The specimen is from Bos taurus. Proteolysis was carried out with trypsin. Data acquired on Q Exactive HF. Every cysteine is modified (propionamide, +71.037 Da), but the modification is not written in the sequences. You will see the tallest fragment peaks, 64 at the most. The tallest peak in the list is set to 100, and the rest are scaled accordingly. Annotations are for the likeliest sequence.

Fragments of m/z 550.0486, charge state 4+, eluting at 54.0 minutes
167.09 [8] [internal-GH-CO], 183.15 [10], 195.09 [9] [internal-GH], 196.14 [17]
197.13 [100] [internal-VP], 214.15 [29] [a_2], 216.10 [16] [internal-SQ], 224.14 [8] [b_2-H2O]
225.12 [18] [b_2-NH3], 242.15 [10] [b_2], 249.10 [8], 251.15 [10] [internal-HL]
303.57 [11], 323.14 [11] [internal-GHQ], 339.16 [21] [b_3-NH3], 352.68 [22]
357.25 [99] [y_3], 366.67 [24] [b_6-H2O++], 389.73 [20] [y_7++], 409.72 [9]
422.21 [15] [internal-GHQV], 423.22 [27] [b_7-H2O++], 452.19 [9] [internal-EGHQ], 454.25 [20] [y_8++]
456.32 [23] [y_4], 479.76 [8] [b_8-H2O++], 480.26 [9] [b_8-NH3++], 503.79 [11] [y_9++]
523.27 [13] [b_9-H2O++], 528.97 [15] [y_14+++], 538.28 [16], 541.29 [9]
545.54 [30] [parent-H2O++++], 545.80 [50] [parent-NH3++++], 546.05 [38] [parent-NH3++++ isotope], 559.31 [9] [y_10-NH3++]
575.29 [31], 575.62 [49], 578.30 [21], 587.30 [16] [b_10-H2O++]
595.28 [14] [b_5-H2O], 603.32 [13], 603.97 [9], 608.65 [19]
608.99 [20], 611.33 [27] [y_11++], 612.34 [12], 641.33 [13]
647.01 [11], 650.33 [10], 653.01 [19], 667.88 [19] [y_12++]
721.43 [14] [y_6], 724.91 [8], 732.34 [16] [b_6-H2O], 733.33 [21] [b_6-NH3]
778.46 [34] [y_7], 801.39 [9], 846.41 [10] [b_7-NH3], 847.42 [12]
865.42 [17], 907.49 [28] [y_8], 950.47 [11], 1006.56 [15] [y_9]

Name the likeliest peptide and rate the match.
#1 QINQEHLISQVEGHQVPLK, 99%

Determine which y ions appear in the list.
y3, y4, y6, y7, y8, y9, y11, y12 and y14.

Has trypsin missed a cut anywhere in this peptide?
It has none.

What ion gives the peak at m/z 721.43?
m/z 721.43 represents y_6, namely the last 6 residues (HQVPLK), charge 1+.

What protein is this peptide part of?
EKC/KEOPS complex subunit TPRKB (TPRKB, E1BN75), residues 237 to 255.